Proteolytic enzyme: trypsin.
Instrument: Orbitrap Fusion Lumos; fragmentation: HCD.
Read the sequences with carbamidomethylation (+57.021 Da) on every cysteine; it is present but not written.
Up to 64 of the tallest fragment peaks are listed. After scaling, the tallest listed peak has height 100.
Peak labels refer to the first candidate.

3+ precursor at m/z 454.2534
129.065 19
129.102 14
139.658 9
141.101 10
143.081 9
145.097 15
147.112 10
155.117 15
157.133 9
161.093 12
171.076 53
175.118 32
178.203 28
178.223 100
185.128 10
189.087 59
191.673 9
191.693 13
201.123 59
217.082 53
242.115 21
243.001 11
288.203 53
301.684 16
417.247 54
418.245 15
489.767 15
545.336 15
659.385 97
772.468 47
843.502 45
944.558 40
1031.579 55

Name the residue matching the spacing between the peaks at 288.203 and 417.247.
For a gap of 129.044, the match is glutamate (E), with residue mass 129.043.

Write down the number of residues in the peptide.
It has 11 residues.

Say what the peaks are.
- 175.118: y1
- 288.203: y2
- 417.247: y3
- 659.385: y4
- 772.468: y5
- 843.502: y6
- 944.558: y7
- 1031.579: y8
- 217.082: b2
- 189.087: a2
- 157.133: int AL-CO
- 185.128: int AL
- 201.123: int IS

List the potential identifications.
TDISTALK[+114.0429]EIR
Probability correct: 0.99
Competing matches: none

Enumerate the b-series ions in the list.
b2.

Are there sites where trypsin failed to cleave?
No missed sites.

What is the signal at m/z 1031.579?
m/z 1031.579 is due to y8, that is, the last 8 residues (STALKEIR), charge 1+.

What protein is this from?
Neurofilament medium polypeptide (NEFM, P07197), residues 264 to 274.